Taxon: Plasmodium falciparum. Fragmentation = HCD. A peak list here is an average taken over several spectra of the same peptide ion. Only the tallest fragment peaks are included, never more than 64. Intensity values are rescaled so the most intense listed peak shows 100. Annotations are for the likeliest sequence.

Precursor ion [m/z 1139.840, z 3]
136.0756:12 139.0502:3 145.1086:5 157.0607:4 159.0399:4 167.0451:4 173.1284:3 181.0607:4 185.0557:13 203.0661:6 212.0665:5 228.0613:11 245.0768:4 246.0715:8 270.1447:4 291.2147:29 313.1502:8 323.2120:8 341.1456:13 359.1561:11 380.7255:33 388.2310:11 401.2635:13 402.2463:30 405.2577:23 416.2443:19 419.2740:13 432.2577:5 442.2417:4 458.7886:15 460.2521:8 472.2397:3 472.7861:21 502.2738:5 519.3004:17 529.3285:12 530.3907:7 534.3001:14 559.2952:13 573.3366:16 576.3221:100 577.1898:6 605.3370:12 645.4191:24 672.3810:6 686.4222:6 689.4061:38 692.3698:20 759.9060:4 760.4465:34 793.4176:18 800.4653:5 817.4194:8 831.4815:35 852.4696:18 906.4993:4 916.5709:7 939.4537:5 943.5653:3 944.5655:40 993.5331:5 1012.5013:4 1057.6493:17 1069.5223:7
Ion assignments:
y4	576.3221
b6	944.5655
y5	689.4061
b5	831.4815
b4	760.4465
b4 2+	380.7255
y1	291.2147
b3	645.4191
y2	405.2577
b6 2+	472.7861
b5 2+	416.2443
y6	852.4696
y3	519.3004
b7	1057.6493
y4-NH3	559.2952
imm(Y)	136.0756
b7 2+	529.3285
y2-NH3	388.2310
b12-H3PO4 2+	817.4194
b3 2+	323.2120
y8	1069.5223
a6	916.5709
b2	530.3907
y5-NH3	672.3810
b14-H3PO4 2+	939.4537
tag ion	145.1086
y3-NH3	502.2738
internal-DE	245.0768
b11-H3PO4 2+	759.9060
y7	1012.5013
Possible sequences:
- (itraq4)-LK(itraq4)DDALLYS(ph)NDDEDEDEGC(cam)YLGNNK(itraq4), probability 99%
Modifications: an iTRAQ 4-plex tag on the N-terminus, an iTRAQ 4-plex tag on K2, phosphorylation on S9, carbamidomethylation on C19 and an iTRAQ 4-plex tag on K25
Elemental formula: C132[13C]9H218N34[15N]3O57PS
Intensity explained: 65%
Bonds covered: 14 of 24
Residues whose order the peaks leave open: L1-K2, Y8-E17